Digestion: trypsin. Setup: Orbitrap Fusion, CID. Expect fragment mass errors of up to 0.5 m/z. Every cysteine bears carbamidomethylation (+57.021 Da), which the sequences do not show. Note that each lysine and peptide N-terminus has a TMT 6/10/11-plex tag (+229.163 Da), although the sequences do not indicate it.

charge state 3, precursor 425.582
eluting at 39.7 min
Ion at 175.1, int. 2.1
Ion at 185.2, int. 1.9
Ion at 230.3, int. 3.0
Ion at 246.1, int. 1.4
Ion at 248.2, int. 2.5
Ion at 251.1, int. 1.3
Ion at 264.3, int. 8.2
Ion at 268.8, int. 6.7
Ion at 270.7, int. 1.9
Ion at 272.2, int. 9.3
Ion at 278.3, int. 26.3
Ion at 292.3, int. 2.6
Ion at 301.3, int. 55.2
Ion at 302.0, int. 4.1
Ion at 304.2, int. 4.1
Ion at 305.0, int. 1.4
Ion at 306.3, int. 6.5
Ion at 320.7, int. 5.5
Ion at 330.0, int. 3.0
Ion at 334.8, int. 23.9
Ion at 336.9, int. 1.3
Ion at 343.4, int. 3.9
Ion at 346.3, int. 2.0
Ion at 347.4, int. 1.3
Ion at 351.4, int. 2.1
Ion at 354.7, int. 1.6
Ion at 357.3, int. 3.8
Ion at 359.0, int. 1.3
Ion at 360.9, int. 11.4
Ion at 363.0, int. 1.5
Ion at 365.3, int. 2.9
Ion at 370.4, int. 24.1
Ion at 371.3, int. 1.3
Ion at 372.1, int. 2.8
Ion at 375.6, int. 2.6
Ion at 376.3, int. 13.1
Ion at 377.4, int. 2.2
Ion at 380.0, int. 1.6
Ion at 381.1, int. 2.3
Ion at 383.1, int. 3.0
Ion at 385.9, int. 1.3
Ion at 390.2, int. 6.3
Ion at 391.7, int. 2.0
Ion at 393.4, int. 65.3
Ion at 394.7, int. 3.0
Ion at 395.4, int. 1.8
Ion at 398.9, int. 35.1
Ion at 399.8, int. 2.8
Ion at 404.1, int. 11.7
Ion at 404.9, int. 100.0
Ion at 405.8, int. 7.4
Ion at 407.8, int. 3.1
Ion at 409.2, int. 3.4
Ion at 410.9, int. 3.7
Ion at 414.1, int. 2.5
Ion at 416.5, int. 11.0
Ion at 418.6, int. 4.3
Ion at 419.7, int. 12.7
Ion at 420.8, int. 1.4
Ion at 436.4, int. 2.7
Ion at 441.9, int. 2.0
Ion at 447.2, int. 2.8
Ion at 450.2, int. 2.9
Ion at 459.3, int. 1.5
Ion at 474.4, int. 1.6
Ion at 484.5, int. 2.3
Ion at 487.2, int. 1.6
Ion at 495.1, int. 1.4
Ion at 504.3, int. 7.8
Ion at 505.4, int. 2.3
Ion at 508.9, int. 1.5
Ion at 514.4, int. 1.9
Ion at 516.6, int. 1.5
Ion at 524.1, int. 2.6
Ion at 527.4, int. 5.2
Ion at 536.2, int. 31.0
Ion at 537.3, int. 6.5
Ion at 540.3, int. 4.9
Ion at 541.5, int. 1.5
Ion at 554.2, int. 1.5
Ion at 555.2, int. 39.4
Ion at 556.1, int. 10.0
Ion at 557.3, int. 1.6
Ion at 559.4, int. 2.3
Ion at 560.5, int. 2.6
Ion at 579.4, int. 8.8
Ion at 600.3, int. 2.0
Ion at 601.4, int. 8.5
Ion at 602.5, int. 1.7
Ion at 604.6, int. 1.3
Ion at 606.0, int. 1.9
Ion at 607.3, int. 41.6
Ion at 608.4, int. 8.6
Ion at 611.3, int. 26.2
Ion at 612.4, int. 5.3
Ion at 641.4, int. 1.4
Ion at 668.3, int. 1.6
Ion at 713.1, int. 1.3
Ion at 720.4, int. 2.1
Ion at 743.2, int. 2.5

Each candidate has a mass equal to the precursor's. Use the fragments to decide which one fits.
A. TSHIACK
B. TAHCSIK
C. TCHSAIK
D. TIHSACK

Option: A; peptide: TSHIACK.

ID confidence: fairly confident
Interpreted peaks:
m/z 278.3: b(3)(2+)
m/z 334.8: b(4)(2+)
m/z 360.9: y(4)(2+)
m/z 370.4: b(5)(2+)
m/z 376.3: y(1)
m/z 377.4: y(1) isotope
m/z 390.2: a(2)
m/z 419.7: prec-H2O(3+)
m/z 536.2: y(2)
m/z 555.2: b(3)
m/z 556.1: b(3) isotope
m/z 607.3: y(3)
m/z 608.4: y(3) isotope
m/z 720.4: y(4)